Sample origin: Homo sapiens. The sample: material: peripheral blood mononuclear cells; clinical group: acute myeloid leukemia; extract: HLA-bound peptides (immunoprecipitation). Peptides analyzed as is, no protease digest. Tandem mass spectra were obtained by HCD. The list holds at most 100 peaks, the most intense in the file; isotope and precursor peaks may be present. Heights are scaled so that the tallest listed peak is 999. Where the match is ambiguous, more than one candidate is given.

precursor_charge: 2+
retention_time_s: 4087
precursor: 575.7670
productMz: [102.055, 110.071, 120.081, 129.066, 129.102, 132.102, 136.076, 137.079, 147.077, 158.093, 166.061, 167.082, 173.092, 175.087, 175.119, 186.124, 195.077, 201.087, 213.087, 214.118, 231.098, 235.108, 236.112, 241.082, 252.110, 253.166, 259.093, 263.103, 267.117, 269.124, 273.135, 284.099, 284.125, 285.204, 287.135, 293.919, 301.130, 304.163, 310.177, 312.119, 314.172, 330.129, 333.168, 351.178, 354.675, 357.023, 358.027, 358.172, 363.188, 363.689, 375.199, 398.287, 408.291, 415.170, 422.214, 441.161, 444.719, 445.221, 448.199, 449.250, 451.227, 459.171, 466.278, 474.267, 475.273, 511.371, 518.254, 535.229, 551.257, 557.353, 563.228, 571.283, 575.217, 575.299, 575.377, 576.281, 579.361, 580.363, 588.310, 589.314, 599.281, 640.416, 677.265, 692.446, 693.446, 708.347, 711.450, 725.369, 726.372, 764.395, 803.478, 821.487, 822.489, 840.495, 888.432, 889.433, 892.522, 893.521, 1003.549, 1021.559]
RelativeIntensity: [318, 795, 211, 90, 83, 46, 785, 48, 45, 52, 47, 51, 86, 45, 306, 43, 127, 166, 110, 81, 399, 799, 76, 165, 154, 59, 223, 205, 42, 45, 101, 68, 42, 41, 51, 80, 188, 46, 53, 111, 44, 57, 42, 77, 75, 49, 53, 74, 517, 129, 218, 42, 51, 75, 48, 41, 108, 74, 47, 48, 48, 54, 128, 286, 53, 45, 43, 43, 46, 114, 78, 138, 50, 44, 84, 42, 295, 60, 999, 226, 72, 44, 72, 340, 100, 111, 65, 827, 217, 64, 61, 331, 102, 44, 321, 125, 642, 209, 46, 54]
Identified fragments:
E immonium	102.055
H immonium	110.071
F immonium	120.081
Y immonium	136.076
Y immonium isotope	137.079
y1-NH3	158.093
AE-CO internal	173.092
y1	175.119
NV-CO internal	186.124
AE internal	201.087
NV internal	214.118
a2	235.108
a2 isotope	236.112
HN internal	252.110
b2	263.103
YH-CO internal	273.135
y2-NH3	287.135
YH internal	301.130
y2	304.163
b5-H2O++	330.129
HNV internal	351.178
y6-NH3++	354.675
y3-NH3	358.172
y6++	363.188
y6++ isotope	363.689
y3	375.199
YHN internal	415.170
HNVA internal	422.214
y7++	444.719
y7++ isotope	445.221
FYH internal	448.199
y4	474.267
y4 isotope	475.273
y8++	518.254
a4	535.229
b4	563.228
y5-NH3	571.283
y5	588.310
y5 isotope	589.314
b5	677.265
y6-NH3	708.347
y6	725.369
y6 isotope	726.372
y7	888.432
y7 isotope	889.433
Possible identities: {"DFYHNVAER": "99%"}
Modified residues: none | Formula: C51H71N15O16 | Theoretical neutral mass: 1149.5203 Da | Precursor mass error: -0.8 ppm | Bond coverage: 8 of 8 | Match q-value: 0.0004 | Source protein: Rab5 GDP/GTP exchange factor (RABGEF1, Q9UJ41) | Protein positions: 184-192 | Species: Homo sapiens | Measured neutral mass: 1149.519 Da
Likely interfering peptide: EEAEIIRKY [z=2] - b2 259.093, y2 310.177, b4 459.171, y3 466.278, y4 579.361, y5 692.446, y6 821.487, y7 892.522